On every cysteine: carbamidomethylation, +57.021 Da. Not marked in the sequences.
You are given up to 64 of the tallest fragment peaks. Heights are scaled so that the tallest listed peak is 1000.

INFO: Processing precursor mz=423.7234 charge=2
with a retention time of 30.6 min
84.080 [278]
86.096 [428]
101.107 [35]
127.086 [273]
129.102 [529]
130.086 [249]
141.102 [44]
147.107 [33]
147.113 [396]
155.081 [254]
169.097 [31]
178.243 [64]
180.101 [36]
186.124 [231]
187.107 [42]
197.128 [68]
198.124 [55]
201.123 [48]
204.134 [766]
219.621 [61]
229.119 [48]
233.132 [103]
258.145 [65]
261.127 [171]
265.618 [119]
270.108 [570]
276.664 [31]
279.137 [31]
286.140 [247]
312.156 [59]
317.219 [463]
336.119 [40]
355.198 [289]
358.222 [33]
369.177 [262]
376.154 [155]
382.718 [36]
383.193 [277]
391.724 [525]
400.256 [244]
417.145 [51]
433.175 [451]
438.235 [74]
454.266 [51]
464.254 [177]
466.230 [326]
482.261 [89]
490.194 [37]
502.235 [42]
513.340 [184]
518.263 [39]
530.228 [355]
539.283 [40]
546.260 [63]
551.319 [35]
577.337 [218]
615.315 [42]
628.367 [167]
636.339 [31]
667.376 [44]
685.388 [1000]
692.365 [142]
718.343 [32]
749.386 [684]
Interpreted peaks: y1 +K (147.113) | y2 +G (204.134) | y3 +I (317.219) | y4 +M(ox) (464.254) | y5 +I (577.337) | y6 +D (692.365) | y7 +G (749.386) | b2 +PG (155.081) | b3 +D (270.108) | b4 +I (383.193) | b5 +M(ox) (530.228) | y1-H2O (129.102) | y1-NH3 (130.086) | y2-H2O (186.124) | y2-NH3 (187.107) | y4-CH4SO (400.256) | y5-CH4SO (513.340) | y6-CH4SO (628.367) | y7-CH4SO (685.388) | b5-CH4SO (466.230) | b7-CH4SO (636.339) | a2 (127.086) | a4 (355.198) | a5 (502.235) | parent-CH4SO 2+ (391.724) | int(DI-CO) (201.123) | int(DI) (229.119) | int(IM(ox)-CO) (233.132) | int(IM(ox)) (261.127) | int(GDI) (286.140) | int(DIM(ox)) (376.154) | int(GDIM(ox)) (433.175) | Imm-K-NH3 (84.080) | Imm-L/I (86.096) | Imm-K (101.107)
Peptide: PGDIM(ox)IGK [0.99]
Molecular formula: C36H63N9O12S
Precursor mass error: +0.7 ppm
Species: Prevotella intermedia
Residues whose order the peaks leave open: none

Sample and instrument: Taxon: Prevotella intermedia ATCC 25611 = DSM 20706. Sample conditions: strain: ATCC 25611; medium: brain-heart infusion and tryptic soy broth with hemin, vitamin K and cysteine; time: 24 h growth. Cleavage enzyme: trypsin. Spectrometer: Orbitrap Fusion Lumos.